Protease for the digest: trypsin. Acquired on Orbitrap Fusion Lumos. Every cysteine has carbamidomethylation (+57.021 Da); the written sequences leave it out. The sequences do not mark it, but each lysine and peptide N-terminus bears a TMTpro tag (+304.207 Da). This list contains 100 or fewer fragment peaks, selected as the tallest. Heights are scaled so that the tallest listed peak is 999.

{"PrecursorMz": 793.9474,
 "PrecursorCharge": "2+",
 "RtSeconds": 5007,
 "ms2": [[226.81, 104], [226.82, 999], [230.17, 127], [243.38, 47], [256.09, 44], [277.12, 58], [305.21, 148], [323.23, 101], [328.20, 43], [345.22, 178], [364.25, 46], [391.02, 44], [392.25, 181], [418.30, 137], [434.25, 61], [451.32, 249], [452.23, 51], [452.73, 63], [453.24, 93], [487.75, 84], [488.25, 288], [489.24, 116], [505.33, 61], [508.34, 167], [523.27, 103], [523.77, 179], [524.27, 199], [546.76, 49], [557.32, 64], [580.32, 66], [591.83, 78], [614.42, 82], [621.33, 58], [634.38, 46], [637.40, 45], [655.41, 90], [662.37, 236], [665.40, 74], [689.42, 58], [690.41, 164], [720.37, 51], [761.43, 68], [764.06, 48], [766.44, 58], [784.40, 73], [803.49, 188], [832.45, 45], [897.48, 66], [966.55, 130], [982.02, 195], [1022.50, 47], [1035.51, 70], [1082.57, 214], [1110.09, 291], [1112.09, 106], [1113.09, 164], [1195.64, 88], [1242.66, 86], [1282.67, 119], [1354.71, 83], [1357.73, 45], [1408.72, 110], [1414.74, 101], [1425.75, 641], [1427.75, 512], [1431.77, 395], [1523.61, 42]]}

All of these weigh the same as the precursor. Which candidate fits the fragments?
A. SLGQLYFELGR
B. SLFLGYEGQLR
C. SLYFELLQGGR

SLGQLYFELGR, candidate A. How many b and y ions does each candidate match? 12 for A, 4 for B and 4 for C.

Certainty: 99%
Annotation: whole tag = 305.21; y3-NH3 = 328.20; y3 = 345.22; a1 = 364.25; b1 = 392.25; b2 = 505.33; y5 = 621.33; b4 = 690.41; y6 = 784.40; b5 = 803.49; y7 = 897.48; b6 = 966.55; y9 = 1082.57; y10 = 1195.64; b8 = 1242.66